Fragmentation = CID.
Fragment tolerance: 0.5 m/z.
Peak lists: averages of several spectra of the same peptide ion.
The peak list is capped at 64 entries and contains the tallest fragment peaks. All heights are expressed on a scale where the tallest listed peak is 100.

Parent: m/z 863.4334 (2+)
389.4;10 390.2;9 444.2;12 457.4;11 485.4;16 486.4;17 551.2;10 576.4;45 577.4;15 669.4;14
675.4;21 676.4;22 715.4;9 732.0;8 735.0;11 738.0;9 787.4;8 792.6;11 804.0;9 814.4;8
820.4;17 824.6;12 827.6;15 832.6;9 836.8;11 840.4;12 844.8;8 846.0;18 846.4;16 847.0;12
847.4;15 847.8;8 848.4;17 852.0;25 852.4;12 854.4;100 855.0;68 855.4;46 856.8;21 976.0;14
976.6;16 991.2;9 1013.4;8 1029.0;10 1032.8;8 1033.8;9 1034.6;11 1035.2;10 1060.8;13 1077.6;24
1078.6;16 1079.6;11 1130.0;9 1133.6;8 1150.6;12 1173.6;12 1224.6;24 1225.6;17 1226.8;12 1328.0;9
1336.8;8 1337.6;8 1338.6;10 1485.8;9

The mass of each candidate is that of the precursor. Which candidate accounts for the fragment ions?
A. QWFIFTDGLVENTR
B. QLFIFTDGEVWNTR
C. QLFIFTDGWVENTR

Answer: B, QLFIFTDGEVWNTR.

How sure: confident, 99%
Peak assignments: precursor-H2O++ = 854.4, y4 = 576.4, y10 = 1224.6, y9 = 1077.6, y5 = 675.4, b7-NH3 = 848.4, y10 iso1 = 1225.6, y9 iso1 = 1078.6, b4-NH3 = 485.4, y8 = 976.6, y4 iso1 = 577.4, y11++ = 669.4, b10 = 1150.6, b9-NH3 = 1034.6, b3 = 389.4, b10-NH3 = 1133.6, y11 = 1337.6, b11 = 1336.8, y6-NH3 = 787.4